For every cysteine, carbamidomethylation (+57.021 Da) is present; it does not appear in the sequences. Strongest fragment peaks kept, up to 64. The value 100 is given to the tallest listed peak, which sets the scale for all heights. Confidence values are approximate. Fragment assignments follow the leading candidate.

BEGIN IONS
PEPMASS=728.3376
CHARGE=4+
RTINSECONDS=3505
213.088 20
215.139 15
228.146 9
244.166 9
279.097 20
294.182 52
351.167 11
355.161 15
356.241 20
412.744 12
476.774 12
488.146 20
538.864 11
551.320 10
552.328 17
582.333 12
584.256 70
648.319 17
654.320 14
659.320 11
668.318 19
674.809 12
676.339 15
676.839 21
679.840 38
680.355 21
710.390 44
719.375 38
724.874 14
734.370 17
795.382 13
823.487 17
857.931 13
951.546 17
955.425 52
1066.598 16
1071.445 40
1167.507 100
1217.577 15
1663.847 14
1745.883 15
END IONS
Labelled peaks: y2 +FK (294.182), y5 +SGL (551.320), y6 +E (680.355), y7 +D (795.382), y8 +C (955.425), y10 +PD (1167.507), y10(2+) (584.256), b2 +RA (228.146), b3 +K (356.241), b5 +PE (582.333), b7 +GA (710.390), b8 +L (823.487), b9 +Q (951.546), b12(2+) +NN(+0.98)D (648.319), b13(2+) +G (676.839), b13-NH3(2+) (668.318), b14-NH3(2+) (724.874), int DP (213.088), int YD (279.097), int PEGA (355.161), int DPDC (488.146)
Call: RAKPEGALQNN(+0.98)DGLYDPDCDESGLFK (confidence 0.45); alternatively RAKPEGALQN(+0.98)NDGLYDPDCDESGLFK (confidence 0.40); alternatively RAKPEGALQ(+0.98)NNDGLYDPDCDESGLFK (confidence 0.10)
Taxon: Homo sapiens
Observed mass: 2909.321 Da

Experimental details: Organism(s): Homo sapiens. Recorded for this sample: material: cultured colon cancer cells; method: Q Exactive LC-MS/MS. enzyme=trypsin. Spectra were acquired by HCD fragmentation.